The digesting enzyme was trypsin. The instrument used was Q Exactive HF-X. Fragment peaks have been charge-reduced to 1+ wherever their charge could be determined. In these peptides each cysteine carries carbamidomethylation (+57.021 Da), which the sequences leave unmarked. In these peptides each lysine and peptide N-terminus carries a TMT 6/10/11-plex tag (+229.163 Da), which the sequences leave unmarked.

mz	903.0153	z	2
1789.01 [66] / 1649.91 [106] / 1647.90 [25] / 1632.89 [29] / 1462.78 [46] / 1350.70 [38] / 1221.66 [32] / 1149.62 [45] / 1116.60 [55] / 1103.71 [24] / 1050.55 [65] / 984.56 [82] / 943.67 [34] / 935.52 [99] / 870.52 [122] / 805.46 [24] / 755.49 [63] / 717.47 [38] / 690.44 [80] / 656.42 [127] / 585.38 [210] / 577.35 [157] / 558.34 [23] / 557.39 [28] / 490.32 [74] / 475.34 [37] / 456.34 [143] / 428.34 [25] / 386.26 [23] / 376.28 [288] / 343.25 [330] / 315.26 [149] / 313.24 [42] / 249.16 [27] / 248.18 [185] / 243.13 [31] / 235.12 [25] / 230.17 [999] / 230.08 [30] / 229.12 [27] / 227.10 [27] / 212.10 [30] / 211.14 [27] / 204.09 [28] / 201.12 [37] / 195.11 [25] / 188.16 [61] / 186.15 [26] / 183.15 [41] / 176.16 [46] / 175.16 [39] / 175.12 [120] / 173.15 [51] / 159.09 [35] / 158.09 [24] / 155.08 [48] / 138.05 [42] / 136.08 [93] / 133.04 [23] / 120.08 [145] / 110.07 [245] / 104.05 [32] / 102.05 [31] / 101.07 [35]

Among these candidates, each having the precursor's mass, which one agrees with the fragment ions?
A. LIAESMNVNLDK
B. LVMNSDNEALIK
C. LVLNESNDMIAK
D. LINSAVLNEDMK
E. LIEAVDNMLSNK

Answer: E
In terms of matched b and y ions, the counts are 6 for A, 3 for B, 3 for C, 4 for D and 15 for E.

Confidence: very high, 99%
Assignments:
- imm E, 102.05
- imm M, 104.05
- int LS, 201.12
- int DN, 230.08
- tag ion, 230.17
- int IE, 243.13
- a1, 315.26
- b1, 343.25
- y1, 376.28
- a2, 428.34
- b2, 456.34
- y2, 490.32
- a3, 557.39
- y3, 577.35
- b3, 585.38
- b4, 656.42
- y4, 690.44
- b5, 755.49
- b6, 870.52
- y6, 935.52
- b7, 984.56
- y7, 1050.55
- y8, 1149.62
- y11, 1462.78